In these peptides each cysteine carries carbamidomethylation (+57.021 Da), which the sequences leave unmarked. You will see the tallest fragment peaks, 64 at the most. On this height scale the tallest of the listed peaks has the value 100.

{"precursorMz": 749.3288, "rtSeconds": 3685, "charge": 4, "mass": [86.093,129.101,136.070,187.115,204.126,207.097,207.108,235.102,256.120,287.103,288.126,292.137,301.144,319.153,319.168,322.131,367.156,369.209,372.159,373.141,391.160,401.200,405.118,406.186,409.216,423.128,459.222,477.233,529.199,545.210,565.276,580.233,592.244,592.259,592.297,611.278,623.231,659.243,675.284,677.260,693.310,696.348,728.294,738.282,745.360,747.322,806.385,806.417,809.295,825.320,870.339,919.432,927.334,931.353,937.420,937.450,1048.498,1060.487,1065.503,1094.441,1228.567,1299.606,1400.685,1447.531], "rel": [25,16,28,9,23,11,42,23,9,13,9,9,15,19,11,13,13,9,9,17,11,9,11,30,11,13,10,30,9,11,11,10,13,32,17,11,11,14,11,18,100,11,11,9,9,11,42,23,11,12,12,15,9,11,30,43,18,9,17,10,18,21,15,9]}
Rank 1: SFSSSGNNGGNGNGNINTAYQM(ox)LTDASDGK, 90%
Modified residues: oxidation on M22
Precursor error: +5.6 ppm
Matched intensity: 42%
Backbone bonds with an ion: 9 of 29
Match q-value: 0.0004
Explained peaks: y_1-H2O at 129.10, y_2-NH3 at 187.12, y_2 at 204.13, a_2 at 207.11, b_2 at 235.10, y_6-NH3(2+) at 288.13, y_3-H2O at 301.14, y_3 at 319.17, b_3 at 322.13, SGNN internal at 373.14, b_4-H2O at 391.16, LTDA internal at 401.20, y_4 at 406.19, y_5-H2O at 459.22, y_5 at 477.23, y_6 at 592.26, y_7-H2O at 675.28, y_7 at 693.31, y_8 at 806.39, b_16-NH3 at 1447.53

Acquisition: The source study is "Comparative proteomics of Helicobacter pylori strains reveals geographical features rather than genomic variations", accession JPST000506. Sample conditions: organism: Helicobacter pylori. Proteolysis was carried out with trypsin.